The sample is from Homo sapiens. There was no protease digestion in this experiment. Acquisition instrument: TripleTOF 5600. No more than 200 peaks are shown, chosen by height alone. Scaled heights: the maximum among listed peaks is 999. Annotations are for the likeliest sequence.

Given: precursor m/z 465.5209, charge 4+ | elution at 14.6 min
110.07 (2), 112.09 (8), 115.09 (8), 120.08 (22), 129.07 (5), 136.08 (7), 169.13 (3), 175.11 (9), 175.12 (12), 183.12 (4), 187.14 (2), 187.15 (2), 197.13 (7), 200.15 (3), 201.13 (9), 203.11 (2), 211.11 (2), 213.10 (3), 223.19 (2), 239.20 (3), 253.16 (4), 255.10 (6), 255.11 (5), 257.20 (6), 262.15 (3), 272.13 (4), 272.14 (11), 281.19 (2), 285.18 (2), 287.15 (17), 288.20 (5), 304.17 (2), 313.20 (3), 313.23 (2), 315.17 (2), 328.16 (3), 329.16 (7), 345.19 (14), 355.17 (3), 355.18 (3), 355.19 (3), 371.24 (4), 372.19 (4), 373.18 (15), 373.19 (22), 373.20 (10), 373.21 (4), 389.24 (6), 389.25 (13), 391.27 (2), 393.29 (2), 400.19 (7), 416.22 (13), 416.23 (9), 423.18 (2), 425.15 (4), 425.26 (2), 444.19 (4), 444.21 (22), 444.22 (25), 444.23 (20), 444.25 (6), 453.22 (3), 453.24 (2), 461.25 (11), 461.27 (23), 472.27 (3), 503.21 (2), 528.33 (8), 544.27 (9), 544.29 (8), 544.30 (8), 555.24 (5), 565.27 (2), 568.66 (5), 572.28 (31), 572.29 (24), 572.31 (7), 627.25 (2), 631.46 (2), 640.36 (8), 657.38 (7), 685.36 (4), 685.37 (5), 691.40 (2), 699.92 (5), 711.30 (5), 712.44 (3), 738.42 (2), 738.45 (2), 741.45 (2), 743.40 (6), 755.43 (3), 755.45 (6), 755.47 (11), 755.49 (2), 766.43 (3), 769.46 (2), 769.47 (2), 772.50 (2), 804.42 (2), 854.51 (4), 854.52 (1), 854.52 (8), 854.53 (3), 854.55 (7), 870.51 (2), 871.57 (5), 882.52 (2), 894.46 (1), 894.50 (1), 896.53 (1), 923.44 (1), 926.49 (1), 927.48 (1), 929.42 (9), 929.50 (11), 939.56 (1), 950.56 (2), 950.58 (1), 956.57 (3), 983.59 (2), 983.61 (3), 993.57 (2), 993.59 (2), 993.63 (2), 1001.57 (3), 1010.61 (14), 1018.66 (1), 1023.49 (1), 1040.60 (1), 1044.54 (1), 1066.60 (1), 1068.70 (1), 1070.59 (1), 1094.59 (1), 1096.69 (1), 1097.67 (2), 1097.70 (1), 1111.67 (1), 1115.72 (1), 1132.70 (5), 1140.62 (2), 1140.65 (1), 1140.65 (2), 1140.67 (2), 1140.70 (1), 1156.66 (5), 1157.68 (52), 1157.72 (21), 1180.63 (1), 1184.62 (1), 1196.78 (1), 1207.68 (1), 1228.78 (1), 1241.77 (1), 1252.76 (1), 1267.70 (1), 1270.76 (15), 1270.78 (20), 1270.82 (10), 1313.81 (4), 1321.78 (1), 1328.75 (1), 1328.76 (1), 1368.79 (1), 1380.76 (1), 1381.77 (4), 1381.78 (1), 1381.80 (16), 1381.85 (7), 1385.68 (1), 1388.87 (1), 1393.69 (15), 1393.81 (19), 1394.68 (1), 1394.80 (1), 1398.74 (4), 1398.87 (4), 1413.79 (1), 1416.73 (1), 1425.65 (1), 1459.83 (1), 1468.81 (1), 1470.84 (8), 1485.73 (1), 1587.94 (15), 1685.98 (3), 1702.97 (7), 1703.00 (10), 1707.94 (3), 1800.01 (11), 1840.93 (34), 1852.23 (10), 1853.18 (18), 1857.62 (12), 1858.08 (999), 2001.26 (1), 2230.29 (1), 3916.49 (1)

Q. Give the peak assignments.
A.
175.12	y1
288.20	y2
389.25	y3
772.50	y6
1587.94	y13
1703.00	y14
272.14	b2
373.19	b3
444.22	b4
572.28	b5
685.37	b6
544.30	b9^2
1470.84	b12
371.24	y3-18
528.33	y4-17
755.47	y6-17
854.52	y7-17
1010.61	y8-17
1157.68	y9-17
1270.78	y10-17
699.92	y11-17^2
1685.98	y14-17
255.11	b2-17
355.18	b3-18
555.24	b5-17
1070.59	b9-17
1184.62	b10-17
345.19	a3
544.29	a5
461.27	prec-17^4
112.09	imm(R-17)
120.08	imm(F)

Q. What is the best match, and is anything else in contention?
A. RDTAQIFRVNLRTLR
Chance of being right: 99%
Runners-up: n/a

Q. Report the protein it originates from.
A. HLA class I histocompatibility antigen, alpha chain E (HLA-E, P13747), residues 89 to 103.

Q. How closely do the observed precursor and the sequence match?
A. The error is -5.6 ppm relative to the theoretical m/z of 465.5235.

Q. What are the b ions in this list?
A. b2, b3, b4, b5, b6, b9 and b12.

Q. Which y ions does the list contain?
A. y1, y2, y3, y6, y13 and y14.